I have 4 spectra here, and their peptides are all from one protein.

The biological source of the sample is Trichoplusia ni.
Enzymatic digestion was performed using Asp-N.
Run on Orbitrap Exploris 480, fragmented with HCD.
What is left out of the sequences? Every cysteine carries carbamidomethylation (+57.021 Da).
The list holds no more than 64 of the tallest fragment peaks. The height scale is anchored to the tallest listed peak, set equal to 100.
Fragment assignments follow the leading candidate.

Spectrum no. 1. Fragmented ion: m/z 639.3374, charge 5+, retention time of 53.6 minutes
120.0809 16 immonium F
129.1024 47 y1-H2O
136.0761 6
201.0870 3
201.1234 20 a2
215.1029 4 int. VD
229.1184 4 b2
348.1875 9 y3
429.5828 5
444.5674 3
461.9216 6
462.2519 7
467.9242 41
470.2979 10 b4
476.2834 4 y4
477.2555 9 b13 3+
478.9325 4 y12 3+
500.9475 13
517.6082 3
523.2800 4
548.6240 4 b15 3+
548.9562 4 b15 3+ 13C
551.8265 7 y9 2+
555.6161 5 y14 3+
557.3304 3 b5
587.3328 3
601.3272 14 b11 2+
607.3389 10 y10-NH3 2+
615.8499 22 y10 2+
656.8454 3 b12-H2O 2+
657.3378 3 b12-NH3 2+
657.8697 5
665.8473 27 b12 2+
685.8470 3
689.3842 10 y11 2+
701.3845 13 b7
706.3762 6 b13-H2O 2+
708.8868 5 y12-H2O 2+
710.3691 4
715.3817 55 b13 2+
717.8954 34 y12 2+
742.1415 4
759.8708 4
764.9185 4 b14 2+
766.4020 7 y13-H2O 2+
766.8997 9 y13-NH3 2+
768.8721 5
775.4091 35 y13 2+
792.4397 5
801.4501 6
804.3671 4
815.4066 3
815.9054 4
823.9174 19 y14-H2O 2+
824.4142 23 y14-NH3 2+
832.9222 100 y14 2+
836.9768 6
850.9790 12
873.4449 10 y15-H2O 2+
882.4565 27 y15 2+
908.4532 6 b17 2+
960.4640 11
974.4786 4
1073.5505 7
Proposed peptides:
- DLKLSSGKKEDEVVDDGFQEVRNKKNSK, 0.99

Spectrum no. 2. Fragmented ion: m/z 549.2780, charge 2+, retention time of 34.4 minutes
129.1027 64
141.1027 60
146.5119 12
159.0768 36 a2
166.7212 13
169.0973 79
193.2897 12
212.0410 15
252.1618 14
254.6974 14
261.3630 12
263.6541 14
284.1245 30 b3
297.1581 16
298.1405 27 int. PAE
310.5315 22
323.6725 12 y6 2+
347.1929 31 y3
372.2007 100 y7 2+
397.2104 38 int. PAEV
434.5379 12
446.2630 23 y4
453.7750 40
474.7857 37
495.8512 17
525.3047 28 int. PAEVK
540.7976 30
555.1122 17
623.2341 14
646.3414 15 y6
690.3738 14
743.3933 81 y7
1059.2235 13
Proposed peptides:
- DAPAPAEVKAE, 0.99

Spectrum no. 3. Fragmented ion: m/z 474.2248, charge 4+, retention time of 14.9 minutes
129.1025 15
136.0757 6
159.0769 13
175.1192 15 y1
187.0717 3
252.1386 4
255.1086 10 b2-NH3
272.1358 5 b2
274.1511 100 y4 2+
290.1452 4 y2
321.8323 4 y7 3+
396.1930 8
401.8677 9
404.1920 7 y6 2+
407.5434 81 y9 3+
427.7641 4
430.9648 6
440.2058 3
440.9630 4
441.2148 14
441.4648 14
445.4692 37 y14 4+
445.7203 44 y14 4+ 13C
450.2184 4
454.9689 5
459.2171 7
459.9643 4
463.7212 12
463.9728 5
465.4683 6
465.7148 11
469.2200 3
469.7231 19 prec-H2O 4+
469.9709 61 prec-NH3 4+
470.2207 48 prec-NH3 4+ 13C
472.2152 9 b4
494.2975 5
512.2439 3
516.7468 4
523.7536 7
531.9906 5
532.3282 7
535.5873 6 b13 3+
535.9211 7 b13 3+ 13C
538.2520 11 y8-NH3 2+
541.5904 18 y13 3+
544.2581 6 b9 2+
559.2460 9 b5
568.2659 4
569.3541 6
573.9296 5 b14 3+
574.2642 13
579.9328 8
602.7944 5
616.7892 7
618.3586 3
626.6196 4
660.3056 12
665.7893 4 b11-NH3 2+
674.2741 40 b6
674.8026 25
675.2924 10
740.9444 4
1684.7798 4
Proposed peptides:
- DRAESDKERMETRDR, 0.99

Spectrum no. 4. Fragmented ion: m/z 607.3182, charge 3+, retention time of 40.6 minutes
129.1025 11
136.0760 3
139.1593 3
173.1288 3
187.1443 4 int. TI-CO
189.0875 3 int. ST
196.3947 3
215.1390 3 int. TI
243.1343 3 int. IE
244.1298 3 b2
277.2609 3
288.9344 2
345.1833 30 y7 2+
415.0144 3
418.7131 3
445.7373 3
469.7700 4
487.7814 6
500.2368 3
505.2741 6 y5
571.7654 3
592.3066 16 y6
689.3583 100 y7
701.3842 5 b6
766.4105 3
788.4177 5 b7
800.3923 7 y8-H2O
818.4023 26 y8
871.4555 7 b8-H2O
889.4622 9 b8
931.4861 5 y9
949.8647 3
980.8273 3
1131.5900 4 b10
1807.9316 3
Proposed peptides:
- DKKSIESTIEPSSRTAA, 0.99

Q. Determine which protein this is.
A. Protein PRRC2C-like (LOC113493000, A0A7E5VE28).